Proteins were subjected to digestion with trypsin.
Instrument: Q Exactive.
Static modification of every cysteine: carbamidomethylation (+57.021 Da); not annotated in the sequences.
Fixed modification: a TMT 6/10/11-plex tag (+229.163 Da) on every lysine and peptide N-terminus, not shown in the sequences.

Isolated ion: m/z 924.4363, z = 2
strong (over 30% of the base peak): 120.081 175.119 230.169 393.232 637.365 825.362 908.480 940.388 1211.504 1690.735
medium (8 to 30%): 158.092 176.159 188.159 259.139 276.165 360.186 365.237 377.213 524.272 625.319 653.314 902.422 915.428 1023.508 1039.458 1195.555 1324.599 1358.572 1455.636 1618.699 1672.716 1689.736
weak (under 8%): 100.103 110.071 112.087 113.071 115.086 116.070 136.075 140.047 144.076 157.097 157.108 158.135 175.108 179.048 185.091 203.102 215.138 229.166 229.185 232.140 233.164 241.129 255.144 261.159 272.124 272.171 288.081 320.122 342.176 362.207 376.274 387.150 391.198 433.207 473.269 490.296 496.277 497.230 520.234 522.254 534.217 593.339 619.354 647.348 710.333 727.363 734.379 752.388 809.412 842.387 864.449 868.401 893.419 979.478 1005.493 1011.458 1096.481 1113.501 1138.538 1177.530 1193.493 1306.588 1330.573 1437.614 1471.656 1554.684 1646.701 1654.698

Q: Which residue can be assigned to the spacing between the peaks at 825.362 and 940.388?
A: The spacing comes out at 115.026. That corresponds to aspartate (D), residue mass 115.027.

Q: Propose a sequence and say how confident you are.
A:
1) YMEGDDVGDFITTR (confident)

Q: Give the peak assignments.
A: 175.119 y1, 276.165 y2, 377.213 y3, 490.296 y4, 637.365 y5, 752.388 y6, 809.412 y7, 908.480 y8, 1023.508 y9, 1138.538 y10, 1195.555 y11, 1324.599 y12, 1455.636 y13, 393.232 b1, 524.272 b2, 653.314 b3, 710.333 b4, 825.362 b5, 940.388 b6, 1039.458 b7, 1096.481 b8, 1211.504 b9, 1358.572 b10, 1471.656 b11, 157.108 y1-H2O, 158.092 y1-NH3, 259.139 y2-NH3, 360.186 y3-NH3, 473.269 y4-NH3, 619.354 y5-H2O, 734.379 y6-H2O, 1005.493 y9-H2O, 1306.588 y12-H2O, 1437.614 y13-H2O, 1193.493 b9-H2O, 1554.684 b12-H2O, 365.237 a1, 496.277 a2, 625.319 a3, 1011.458 a7, 1330.573 a10, 915.428 p-H2O++, 157.097 internal VG, 175.108 internal TT-CO, 185.091 internal TT-H2O, 203.102 internal TT, 215.138 internal IT, 233.164 internal FI-CO, 261.159 internal FI, 272.124 internal DVG, 288.081 internal GDD, 320.122 internal GDF, 362.207 internal FIT, 387.150 internal GDDV, 433.207 internal GDFI, 112.087 Imm-R-NH3, 120.081 Imm-F, 136.075 Imm-Y, 230.169 cleaved tag

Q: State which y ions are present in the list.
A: y1, y2, y3, y4, y5, y6, y7, y8, y9, y10, y11, y12 and y13.

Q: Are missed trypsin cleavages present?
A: Zero missed sites.

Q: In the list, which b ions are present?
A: b1, b2, b3, b4, b5, b6, b7, b8, b9, b10 and b11.